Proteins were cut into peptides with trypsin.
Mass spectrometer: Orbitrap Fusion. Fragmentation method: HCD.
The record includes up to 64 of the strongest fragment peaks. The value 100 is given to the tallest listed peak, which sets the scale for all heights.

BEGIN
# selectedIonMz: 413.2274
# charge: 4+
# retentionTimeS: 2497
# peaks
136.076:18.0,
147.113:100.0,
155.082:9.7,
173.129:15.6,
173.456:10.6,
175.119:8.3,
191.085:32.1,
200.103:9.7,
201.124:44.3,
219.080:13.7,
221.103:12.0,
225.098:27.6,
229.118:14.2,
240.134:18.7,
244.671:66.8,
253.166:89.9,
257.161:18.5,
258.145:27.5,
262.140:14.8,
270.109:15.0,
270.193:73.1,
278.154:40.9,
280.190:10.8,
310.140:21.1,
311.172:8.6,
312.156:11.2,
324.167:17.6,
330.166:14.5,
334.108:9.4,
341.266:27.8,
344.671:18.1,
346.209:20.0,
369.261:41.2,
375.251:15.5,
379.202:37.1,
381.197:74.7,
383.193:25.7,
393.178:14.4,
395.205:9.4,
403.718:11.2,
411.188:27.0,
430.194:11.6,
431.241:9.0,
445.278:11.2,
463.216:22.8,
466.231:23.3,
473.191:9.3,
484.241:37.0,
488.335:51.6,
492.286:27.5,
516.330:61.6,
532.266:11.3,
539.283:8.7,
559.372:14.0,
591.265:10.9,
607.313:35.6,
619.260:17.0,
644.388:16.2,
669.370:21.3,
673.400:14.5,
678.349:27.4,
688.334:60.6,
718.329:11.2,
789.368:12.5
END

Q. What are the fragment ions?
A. {"y1": 147.113, "y3": 346.209, "y4": 445.278, "y6": 669.370, "y7++": 403.718, "y10++": 532.266, "b2": 270.193, "b3": 369.261, "b4": 516.330, "b6": 644.388, "y2-H2O": 257.161, "y2-NH3": 258.145, "y7-NH3++": 395.205, "b2-NH3": 253.166, "a3": 341.266, "a4": 488.335, "internal AGA": 200.103, "internal SHV": 324.167}

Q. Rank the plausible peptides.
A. LRVFAGAEHSHVAQK (0.99)

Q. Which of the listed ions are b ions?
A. b2, b3, b4 and b6.